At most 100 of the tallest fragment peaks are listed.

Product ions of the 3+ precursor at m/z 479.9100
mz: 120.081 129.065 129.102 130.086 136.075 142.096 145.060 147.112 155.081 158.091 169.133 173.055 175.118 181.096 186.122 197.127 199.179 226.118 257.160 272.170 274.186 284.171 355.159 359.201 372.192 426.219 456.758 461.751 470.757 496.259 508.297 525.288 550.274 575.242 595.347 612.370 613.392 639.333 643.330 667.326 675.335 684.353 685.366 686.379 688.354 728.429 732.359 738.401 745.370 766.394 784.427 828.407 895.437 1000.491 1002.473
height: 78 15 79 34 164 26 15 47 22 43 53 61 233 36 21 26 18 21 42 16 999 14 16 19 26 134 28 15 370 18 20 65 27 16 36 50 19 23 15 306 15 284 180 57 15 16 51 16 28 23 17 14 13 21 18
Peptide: QPLPGAEGYVGGHR
Match confidence: 99%
Molecular formula: C63H96N20O19
Explained intensity: 20%
Bonds covered: 7 of 13
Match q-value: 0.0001
Order not fixed by the main ion series: Q1-P2, L3-P4, G5-E7, G11-H13
Peaks accounted for:
y1 175.118
imm(Y) 136.075
y4 426.219
y5 525.288
b8-H2O 732.359
y1-NH3 158.091
y7 745.370
b2 226.118
y10 1002.473
int. PGAE 355.159
int. PGAEGY 575.242
y6 688.354
b9-H2O 895.437
Probably co-isolated: DGAPVATNAFHSPR (3+, m/z 480.57): b2 173.055, y2 272.170, y3 359.201, y4 496.259, y5 643.330, y7 828.407, y9 1000.491

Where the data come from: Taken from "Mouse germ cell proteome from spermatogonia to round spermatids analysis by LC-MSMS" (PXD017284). The sample material stems from Mus musculus. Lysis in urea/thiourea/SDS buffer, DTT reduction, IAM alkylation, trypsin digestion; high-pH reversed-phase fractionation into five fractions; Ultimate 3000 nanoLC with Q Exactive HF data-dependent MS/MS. Sample details: material: male germ cells; fraction: fraction 2. The proteins underwent trypsin digestion. Spectra were acquired by HCD fragmentation; the instrument was Q Exactive HF.